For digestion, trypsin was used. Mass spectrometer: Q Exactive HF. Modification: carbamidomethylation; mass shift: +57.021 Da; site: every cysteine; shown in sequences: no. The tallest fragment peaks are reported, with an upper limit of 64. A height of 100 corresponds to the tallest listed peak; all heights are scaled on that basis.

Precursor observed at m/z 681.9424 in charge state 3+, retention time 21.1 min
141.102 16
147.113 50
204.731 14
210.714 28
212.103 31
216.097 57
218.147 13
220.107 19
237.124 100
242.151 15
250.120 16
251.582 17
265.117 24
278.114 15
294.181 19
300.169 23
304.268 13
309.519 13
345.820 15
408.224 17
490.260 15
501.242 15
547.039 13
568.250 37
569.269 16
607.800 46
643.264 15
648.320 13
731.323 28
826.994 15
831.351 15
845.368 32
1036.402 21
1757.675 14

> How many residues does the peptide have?
15 residues.

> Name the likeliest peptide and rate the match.
TYVHTCCNYNYCNFK, 0.99

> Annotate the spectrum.
147.113 is y1, 237.124 is a2, 250.120 is internal-NY-CO, 265.117 is b2, 278.114 is internal-NY, 294.181 is y2, 408.224 is y3, 501.242 is b4, 568.250 is y4, 731.323 is y5, 845.368 is y6, 1036.402 is b8

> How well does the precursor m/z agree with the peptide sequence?
The error is -1.0 ppm relative to the theoretical m/z of 681.9431.

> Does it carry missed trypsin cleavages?
None.

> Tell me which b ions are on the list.
b2, b4 and b8.

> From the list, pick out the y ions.
y1, y2, y3, y4, y5 and y6.